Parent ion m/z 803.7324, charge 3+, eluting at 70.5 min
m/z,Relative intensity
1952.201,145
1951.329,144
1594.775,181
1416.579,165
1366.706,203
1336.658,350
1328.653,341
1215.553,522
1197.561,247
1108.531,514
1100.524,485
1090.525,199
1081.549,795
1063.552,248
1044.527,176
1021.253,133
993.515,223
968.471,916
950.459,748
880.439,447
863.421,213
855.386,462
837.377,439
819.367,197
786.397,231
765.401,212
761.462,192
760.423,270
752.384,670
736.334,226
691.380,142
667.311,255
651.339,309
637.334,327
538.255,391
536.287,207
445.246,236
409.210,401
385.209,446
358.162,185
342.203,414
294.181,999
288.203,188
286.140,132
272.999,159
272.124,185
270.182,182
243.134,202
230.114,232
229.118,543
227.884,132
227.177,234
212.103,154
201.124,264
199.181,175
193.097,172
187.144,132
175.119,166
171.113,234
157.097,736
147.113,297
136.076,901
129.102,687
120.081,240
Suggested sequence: GLEEHTSTLLLN(deam)GYQTLEDFK 0.99
Chemical formula: C107H165N25O38 | Theoretical neutral mass: 2408.1747 Da | Precursor error: +0.3 ppm | Backbone bonds with an ion: 15 of 20 | Protein: SAM and SH3 domain-containing protein 3 (SASH3, O75995) | Species: Homo sapiens | Residues the ladder does not order: G1-L2, E3-T6, S7-T8
Peak assignments: 294.181 y2, 968.471 b9, 136.076 Y immonium, 1081.549 b10, 950.459 b9-18, 129.102 y1-18, 752.384 y6, 229.118 int(LN(deam)), 1215.553 y10, 1100.524 y9, 855.386 b8, 880.439 y7, 837.377 b8-18, 342.203 int(LLN(deam)), 409.210 y3, 538.255 y4, 1328.653 y11, 651.339 y5, 147.113 y1, 201.124 int(LN(deam)-28), 667.311 b6, 1063.552 b10-18, 1197.561 y10-18, 120.081 F immonium, 171.113 b2, 227.177 int(LL), 230.114 int(QT), 736.334 b7-18, 863.421 y7-17, 1366.706 b13, 243.134 int(LE), 358.162 int(LED), 199.181 int(LL-28), 212.103 int(QT-18), 286.140 int(LN(deam)G)

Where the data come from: This one is from Homo sapiens. Conditions of this sample: clinical group: histologically normal; time: adult; material: monocytes; extract: basic reversed-phase peptide fractionation; method: basic reversed-phase fractionation, LTQ Orbitrap Elite; fraction: 13. Peptides were fragmented with HCD.